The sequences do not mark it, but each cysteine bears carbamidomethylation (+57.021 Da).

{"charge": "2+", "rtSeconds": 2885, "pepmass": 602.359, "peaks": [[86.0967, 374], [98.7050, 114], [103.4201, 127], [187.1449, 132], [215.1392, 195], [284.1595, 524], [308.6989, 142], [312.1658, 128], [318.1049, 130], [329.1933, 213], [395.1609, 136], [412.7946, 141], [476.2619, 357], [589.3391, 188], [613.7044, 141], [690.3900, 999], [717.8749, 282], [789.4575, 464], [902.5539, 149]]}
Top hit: LSTLVTLFPGR 0.99
Modified residues: none | Intensity explained: 75% | Cleavages seen: 6 of 10 | Source protein: Carboxypeptidase Q (DDB_G0285823, Q54MN6) | Organism: Dictyostelium discoideum | Measured neutral mass: 1202.703 Da | Residues whose order the peaks leave open: L1-T3, P9-R11
What each peak is:
- 86.0967: Imm-L/I
- 187.1449: int(TL-CO)
- 215.1392: int(TL)
- 284.1595: b3-H2O
- 312.1658: y3-NH3
- 329.1933: y3
- 476.2619: y4
- 589.3391: y5
- 690.3900: y6
- 789.4575: y7
- 902.5539: y8

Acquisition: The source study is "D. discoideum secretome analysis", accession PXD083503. Sampled organism(s): Dictyostelium discoideum. Experimental condition: material: culture supernatant (secretome); treatment: starvation; time: 6 h; medium: phosphate buffer-sorbitol with 100 µM CaCl2. Digestion of the proteins employed trypsin. The instrument in this experiment was Q Exactive.